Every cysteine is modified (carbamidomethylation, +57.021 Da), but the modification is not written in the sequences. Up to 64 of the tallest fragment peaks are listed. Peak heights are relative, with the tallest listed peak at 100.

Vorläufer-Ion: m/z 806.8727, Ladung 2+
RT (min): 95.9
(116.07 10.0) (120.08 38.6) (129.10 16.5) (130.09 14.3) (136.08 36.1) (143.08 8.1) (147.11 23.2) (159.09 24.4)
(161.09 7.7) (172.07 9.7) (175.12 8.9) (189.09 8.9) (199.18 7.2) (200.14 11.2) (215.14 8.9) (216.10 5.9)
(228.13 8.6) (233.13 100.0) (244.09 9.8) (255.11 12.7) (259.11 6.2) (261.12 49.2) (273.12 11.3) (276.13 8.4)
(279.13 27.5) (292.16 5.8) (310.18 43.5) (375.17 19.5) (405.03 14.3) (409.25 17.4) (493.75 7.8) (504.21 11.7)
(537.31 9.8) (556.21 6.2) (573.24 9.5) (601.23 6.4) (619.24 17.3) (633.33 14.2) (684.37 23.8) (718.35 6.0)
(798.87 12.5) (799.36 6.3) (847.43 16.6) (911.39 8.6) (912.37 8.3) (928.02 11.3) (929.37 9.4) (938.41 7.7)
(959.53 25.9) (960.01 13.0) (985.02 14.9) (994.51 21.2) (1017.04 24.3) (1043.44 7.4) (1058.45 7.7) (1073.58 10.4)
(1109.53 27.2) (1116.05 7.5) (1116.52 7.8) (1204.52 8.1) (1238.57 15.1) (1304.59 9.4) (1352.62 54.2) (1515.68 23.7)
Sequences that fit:
1. PYNEDFYFQVYK	0.99
Intensity explained: 63%; Cleavages seen: 11 of 11; Protein: Deadenylation-dependent mRNA-decapping factor PAT1 (PAT1, P25644); Residues: 300-311; Observed mass: 1611.731 Da; Order not shown by the fragments: none
Interpreted peaks: 147.11 y1; 310.18 y2; 409.25 y3; 537.31 y4; 684.37 y5; 847.43 y6; 994.51 y7; 1109.53 y8; 1238.57 y9; 1352.62 y10; 1515.68 y11; 261.12 b2; 375.17 b3; 504.21 b4; 619.24 b5; 929.37 b7; 129.10 y1-H2O; 130.09 y1-NH3; 292.16 y2-H2O; 601.23 b5-H2O; 233.13 a2; 200.14 QV-CO internal; 216.10 NE-CO internal; 228.13 QV internal; 244.09 NE internal; 276.13 FQ internal; 573.24 DFYF internal; 120.08 immonium F; 136.08 immonium Y

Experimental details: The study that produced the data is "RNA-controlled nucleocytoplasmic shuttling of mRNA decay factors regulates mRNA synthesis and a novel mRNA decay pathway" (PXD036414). The sample was prepared from Saccharomyces cerevisiae. FLAG-tagged Xrn1 interactome affinity purified from yeast, separated by SDS-PAGE, in-gel trypsin digestion, LC-MS/MS on Q Exactive. The sample: treatment: anti-FLAG pull-down (bait Xrn1-FLAG); extract: SDS-PAGE in-gel tryptic digest. Cleaved with trypsin. Instrument and fragmentation method: Q Exactive, HCD.